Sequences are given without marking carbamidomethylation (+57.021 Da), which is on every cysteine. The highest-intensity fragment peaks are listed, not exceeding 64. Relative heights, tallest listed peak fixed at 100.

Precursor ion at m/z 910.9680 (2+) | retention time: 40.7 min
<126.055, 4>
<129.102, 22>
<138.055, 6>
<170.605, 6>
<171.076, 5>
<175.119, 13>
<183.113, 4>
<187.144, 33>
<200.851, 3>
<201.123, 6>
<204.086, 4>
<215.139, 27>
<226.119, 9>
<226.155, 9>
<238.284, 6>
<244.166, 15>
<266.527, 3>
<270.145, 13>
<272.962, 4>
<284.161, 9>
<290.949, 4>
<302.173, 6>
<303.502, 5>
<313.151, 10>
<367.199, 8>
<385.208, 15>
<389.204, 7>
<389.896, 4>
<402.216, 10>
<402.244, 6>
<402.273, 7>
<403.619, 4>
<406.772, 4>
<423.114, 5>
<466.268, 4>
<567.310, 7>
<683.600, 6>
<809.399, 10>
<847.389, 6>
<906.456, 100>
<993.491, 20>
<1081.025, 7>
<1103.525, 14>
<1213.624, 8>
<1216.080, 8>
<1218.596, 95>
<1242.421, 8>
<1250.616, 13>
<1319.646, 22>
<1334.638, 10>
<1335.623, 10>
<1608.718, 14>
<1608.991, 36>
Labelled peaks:
| m/z | ion |
|---|---|
| 809.399 | y7 |
| 906.456 | y8 +P |
| 993.491 | y9 +S |
| 1218.596 | y11 +PQ |
| 1319.646 | y12 +T |
| 215.139 | b2 +TI |
| 302.173 | b3 +S |
| 129.102 | y1-H2O |
| 1103.525 | y10-H2O |
| 284.161 | b3-H2O |
| 385.208 | b4-H2O |
| 187.144 | a2 |
| 183.113 | IS-H2O internal |
| 201.123 | IS internal |
| 226.119 | PQ internal |
| 313.151 | PQS internal |
| 389.204 | STVT internal |
Putative peptide: TISTVTPQSPPVYSTDK (very likely, 90%)
Modified residues: none
Chemical formula: C80H129N19O29
Precursor error: +0.6 ppm
Precursor neutral mass: 1819.921 Da

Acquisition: The origin of the sample is Schistosoma mansoni. Enzymatic digestion was performed using trypsin.